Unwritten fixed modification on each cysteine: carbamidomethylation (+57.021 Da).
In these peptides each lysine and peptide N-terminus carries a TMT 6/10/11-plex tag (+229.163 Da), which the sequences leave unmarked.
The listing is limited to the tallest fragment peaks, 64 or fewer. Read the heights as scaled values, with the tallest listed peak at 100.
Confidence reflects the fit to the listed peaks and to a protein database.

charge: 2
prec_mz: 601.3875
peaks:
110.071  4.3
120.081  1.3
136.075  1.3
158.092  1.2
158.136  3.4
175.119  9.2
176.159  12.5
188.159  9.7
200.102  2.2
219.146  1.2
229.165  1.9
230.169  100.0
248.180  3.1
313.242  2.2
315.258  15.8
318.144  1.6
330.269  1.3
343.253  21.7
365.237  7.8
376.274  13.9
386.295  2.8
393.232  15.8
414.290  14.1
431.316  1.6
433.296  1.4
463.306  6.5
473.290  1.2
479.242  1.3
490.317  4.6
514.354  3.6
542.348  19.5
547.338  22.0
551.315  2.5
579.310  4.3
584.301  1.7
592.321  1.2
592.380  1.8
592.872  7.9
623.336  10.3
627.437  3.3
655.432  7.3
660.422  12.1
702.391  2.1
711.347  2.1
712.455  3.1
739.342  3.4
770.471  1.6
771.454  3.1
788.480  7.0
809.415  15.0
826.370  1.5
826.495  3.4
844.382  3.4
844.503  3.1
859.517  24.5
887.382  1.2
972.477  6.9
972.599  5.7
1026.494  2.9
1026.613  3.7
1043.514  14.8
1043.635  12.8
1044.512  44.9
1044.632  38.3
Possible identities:
1) IAQIGNK (confidence 99%)
Modifications: only the fixed ones | Monoisotopic mass: 1200.7596 Da | Precursor error: +0.7 ppm | Intensity explained: 52% | Bonds covered: 6 of 6 | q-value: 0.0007 | Protein: Elongator complex protein 1 (NEMVEDRAFT_v1g189570, A7SGD5) | Organism: Nematostella vectensis | Observed mass: 1200.760 Da | Order not fixed by the main ion series: none
Annotation:
  230.169 cleaved tag
  315.258 a(1)+
  343.253 b(1)+
  376.274 y(1)+
  386.295 a(2)+
  414.290 b(2)+
  473.290 y(2)-NH3+
  490.317 y(2)+
  514.354 a(3)+
  542.348 b(3)+
  547.338 y(3)+
  592.380 precursor-H2O++
  592.872 precursor-NH3++
  627.437 a(4)+
  655.432 b(4)+
  660.422 y(4)+
  712.455 b(5)+
  771.454 y(5)-NH3+
  788.480 y(5)+
  826.495 b(6)+
  859.517 y(6)+

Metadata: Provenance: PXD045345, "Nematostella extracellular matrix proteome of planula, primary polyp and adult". organism=Nematostella vectensis. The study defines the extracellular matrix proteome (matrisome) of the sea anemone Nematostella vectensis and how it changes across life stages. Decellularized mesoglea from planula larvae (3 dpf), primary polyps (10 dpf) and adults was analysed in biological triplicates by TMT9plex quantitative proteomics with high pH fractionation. Sample details: material: decellularized mesoglea (extracellular matrix). Proteins were cut into peptides with trypsin. Source instrument: Q Exactive.